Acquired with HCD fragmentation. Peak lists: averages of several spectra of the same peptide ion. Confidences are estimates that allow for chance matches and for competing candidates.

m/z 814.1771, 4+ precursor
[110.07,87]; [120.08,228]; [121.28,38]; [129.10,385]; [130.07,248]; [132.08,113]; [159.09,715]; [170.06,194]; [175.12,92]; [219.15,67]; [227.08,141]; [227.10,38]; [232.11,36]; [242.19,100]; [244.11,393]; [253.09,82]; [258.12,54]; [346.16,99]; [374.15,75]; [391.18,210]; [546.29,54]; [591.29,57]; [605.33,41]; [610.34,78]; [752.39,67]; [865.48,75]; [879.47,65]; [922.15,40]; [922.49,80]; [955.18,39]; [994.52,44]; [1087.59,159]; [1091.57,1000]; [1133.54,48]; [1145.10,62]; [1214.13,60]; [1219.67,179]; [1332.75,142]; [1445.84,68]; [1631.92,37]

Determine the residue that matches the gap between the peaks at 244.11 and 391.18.
Gap: 147.07 | Match: phenylalanine (F) | Residue mass: 147.07

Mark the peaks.
1091.57,y_9
159.09,imm W
244.11,b_2
120.08,imm F
391.18,b_3
1219.67,y_10
1087.59,y_18^2+
1332.75,y_11
242.19,int(LK)
175.12,y_1
110.07,imm H
253.09,int(HD)
922.49,y_24^3+ isotope
610.34,y_10^2+
865.48,y_7
1445.84,y_12
752.39,y_6
879.47,y_22^3+
1145.10,y_19^2+
258.12,int(AW)
546.29,y_9^2+
994.52,y_8
605.33,y_5
922.15,y_24^3+
955.18,y_25^3+
227.10,int(PE)
1631.92,y_13

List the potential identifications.
WGFVGAPLHDPC[Carbamidomethyl]TIAWLLKPELFTTVER (near certain, 99%)

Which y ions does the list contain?
y1, y5, y6, y7, y8, y9, y10, y11, y12, y13, y18, y19, y22, y24 and y25.

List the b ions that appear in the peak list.
b2 and b3.

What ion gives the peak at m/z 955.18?
Ion: y_25^3+. m/z: 955.18. Corresponds to the last 25 residues (VGAPLHDPCTIAWLLKPELFTTVER), charge 3+.

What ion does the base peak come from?
At m/z 1091.57 the ion is y_9, which denotes the last 9 residues (PELFTTVER), charge 1+.